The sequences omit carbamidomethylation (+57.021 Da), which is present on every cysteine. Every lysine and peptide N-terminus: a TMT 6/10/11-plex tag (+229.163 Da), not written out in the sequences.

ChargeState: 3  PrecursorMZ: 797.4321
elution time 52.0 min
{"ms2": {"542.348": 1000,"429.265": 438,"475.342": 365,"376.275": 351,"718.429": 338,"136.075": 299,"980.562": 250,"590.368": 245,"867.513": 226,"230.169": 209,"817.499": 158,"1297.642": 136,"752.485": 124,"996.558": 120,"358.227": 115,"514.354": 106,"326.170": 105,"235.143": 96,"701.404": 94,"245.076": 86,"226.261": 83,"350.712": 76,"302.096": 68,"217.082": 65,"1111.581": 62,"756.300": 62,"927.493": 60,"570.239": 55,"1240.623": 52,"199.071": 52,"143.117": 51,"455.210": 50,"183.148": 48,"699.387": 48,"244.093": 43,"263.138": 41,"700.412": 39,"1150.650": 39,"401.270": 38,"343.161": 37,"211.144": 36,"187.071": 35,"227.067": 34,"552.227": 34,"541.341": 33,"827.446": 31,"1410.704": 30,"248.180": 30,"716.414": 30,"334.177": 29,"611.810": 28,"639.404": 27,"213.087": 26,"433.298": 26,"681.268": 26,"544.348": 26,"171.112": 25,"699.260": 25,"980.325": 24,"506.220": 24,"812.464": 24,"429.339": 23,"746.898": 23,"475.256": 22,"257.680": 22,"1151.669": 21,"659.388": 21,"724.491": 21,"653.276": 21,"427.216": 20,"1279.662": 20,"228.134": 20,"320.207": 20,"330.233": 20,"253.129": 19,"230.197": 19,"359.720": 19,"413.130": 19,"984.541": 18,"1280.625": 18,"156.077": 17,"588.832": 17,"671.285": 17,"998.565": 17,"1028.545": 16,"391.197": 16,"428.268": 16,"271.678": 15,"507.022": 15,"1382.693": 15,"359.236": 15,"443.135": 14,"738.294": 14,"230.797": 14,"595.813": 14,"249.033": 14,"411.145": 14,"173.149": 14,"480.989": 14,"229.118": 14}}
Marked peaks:
y1+ +K 376.275
y2+ +V 475.342
y3+ +D 590.368
y4+ +Q 718.429
y4++ 359.720
y5+ +V 817.499
y6+ +Y 980.562
y8+ +GI 1150.650
b1+ +Q 358.227
b2+ +A 429.265
b3+ +I 542.348
b4+ +P 639.404
b5+ +L 752.485
b6+ +D 867.513
b7+ +E 996.558
b8+ +N(deam) 1111.581
b9+ +E 1240.623
b10+ +G 1297.642
y4-H2O+ 700.412
y4-NH3+ 701.404
y4-H2O++ 350.712
b10-NH3+ 1280.625
a1+ 330.233
a2+ 401.270
a3+ 514.354
a5+ 724.491
int. GI-CO 143.117
int. GI 171.112
int. IP-CO 183.148
int. EG 187.071
int. IP 211.144
int. DE-CO 217.082
int. DE-H2O 227.067
int. VQ 228.134
int. LD 229.118
int. YV-CO 235.143
int. QD 244.093
int. DE 245.076
int. YV 263.138
int. N(deam)EG 302.096
int. PLD 326.170
int. GIY 334.177
int. VQD 343.161
int. YVQ 391.197
int. PLDE 455.210
int. YVQD 506.220
int. PLDEN(deam) 570.239
imm(Y) 136.075
intact tag 230.169
What it could be: {"QAIPLDEN(deam)EGIYVQDVK": "99%"}
PTMs: deamidation on N8; Elemental formula: C101[13C]8H174N22[15N]2O35; Calculated monoisotopic mass: 2389.2783 Da; Matched intensity: 83%; Bonds covered: 16 of 16; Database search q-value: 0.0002; Source protein: Major vault protein (MVP, Q14764); Protein positions: 378-394

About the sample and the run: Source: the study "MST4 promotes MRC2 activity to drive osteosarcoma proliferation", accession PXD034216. Sample species: Homo sapiens. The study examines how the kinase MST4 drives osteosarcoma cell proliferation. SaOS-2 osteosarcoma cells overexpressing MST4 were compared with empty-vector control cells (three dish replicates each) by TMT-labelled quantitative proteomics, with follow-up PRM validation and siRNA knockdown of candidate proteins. The digest was prepared with trypsin. Spectra from Orbitrap Fusion, fragmentation method HCD.